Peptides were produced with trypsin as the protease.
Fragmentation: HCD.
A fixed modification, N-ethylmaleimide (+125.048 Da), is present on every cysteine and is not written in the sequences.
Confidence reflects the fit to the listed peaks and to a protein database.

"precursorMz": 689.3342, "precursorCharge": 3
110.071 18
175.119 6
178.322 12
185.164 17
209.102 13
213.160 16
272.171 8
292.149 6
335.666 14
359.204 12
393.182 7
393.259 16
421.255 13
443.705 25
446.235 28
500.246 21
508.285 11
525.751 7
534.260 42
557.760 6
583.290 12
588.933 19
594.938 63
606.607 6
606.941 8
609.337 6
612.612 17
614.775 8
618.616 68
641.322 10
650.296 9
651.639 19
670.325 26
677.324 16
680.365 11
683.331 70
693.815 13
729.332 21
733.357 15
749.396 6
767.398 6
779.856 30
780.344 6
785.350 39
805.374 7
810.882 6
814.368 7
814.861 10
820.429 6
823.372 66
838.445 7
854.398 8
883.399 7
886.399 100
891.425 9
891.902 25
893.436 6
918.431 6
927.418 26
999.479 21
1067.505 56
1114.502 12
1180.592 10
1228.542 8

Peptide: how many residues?
Length: 20 residues.

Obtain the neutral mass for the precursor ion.
The calculation (m/z − 1.00728) × 3 returns 2064.981 Da.

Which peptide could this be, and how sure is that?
{"LVAHSTASANDITDSHSSPR": "99%"}

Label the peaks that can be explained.
886.399 (y8), 683.331 (prec-H2O+++), 618.616 (y18+++), 823.372 (y16++), 594.938 (y17+++), 1067.505 (b11), 534.260 (b11++), 785.350 (y7), 779.856 (y15++), 446.235 (y4), 670.325 (y6), 927.418 (y18++), 891.902 (y17++), 443.705 (y8++), 500.246 (y9++), 729.332 (y14++), 999.479 (y9), 651.639 (y19+++), 110.071 (imm H), 185.164 (a2), 213.160 (b2), 393.259 (a4), 733.357 (b15-H2O++), 335.666 (y6++), 421.255 (b4), 209.102 (internal-AH), 693.815 (y13++), 583.290 (y5), 359.204 (y3), 1114.502 (y10), 508.285 (b5), 680.365 (b7), 814.861 (y16-NH3++), 641.322 (b13++), 1180.592 (b12), 650.296 (y12++), 614.775 (y11++), 272.171 (y2), 854.398 (b17++), 1228.542 (y11), 525.751 (b11-NH3++), 393.182 (y7++), 838.445 (b9), 814.368 (y16-H2O++), 883.399 (y17-NH3++), 767.398 (b8), 175.119 (y1), 557.760 (y10++), 292.149 (y5++), 820.429 (b9-H2O), 810.882 (b16++), 609.337 (b6), 749.396 (b8-H2O)